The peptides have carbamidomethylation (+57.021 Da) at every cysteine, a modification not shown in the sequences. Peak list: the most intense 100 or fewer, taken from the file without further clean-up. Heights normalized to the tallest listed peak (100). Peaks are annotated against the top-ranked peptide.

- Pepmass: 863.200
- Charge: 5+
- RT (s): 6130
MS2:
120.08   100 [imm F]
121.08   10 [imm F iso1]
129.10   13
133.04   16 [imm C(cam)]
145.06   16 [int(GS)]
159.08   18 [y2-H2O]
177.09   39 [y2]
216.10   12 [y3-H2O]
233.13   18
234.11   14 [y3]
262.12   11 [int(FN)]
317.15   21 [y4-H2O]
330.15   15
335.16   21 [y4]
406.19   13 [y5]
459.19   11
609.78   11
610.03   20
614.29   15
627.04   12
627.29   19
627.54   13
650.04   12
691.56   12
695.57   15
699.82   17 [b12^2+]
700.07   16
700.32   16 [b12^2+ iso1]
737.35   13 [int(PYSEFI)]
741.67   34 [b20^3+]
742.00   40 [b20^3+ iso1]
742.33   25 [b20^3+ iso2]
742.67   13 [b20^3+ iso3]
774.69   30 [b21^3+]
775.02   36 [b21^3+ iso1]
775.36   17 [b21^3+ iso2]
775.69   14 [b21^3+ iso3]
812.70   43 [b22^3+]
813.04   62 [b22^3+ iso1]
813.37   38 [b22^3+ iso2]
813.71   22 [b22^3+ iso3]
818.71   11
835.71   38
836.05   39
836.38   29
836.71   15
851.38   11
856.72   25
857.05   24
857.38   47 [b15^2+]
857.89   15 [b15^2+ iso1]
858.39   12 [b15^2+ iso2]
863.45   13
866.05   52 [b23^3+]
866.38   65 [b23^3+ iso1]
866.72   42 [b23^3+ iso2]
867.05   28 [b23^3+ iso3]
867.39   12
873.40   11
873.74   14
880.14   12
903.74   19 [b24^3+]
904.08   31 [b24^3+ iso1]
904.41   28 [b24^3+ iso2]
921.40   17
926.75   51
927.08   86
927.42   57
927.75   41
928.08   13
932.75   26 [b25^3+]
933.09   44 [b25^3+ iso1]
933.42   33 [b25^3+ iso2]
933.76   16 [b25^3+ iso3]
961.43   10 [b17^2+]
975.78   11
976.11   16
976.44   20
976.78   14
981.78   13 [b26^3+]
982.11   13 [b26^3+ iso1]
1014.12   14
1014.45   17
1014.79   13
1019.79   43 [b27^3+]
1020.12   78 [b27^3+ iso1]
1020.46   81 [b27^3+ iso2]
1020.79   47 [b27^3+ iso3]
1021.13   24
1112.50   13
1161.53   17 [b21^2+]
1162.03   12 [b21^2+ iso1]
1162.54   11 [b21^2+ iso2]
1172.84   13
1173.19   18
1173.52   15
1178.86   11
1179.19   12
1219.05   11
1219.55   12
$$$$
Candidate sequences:
  DTRCNNTSKPSHTVDAHTAEVNCLSFNPYSEFILATGSA, 0.99
Mods: only the fixed ones | Elemental formula: C182H279N53O65S2 | Bond coverage: 15 of 38

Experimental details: In terms of species, the sample is from Trichoplusia ni. The sample: strain: High Five cells; material: purified recombinant human UBR4/KCMF1/CALM1 complex with copurified insect proteins; extract: HisTrap affinity and size-exclusion purification. enzyme=Asp-N. Spectra from Orbitrap Exploris 480, fragmentation method HCD.